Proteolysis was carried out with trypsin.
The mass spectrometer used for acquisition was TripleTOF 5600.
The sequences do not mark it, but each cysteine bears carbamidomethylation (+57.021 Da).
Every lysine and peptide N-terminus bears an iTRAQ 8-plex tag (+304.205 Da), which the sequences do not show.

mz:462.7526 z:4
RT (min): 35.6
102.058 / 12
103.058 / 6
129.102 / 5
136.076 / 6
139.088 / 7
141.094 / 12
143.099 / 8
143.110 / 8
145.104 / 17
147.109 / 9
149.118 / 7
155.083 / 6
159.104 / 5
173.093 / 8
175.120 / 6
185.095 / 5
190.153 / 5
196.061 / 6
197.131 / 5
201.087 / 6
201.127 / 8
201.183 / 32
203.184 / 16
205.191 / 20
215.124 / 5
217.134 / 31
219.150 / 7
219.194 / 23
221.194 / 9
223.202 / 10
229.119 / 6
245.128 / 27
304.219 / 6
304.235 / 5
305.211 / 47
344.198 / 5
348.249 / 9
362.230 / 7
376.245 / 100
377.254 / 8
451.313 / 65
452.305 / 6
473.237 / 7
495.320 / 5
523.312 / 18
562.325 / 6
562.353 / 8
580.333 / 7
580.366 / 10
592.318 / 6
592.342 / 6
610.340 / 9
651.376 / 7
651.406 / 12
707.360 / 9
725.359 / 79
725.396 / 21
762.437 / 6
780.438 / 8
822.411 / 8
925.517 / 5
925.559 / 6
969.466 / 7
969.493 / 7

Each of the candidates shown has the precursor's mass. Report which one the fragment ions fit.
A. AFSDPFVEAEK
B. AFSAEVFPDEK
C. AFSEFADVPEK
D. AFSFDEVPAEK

The answer is A, AFSDPFVEAEK.

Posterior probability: 99%
Marked peaks:
cleaved tag: 305.211
int. PFV: 344.198
a1: 348.249
b1: 376.245
y1: 451.313
int. PFVE: 473.237
a2: 495.320
b2: 523.312
y7++: 562.325
y2-H2O: 562.353
y2: 580.366
b3-H2O: 592.342
b3: 610.340
y3: 651.406
b4-H2O: 707.360
b4: 725.359
y4-H2O: 762.437
y4: 780.438
b5: 822.411
b6: 969.493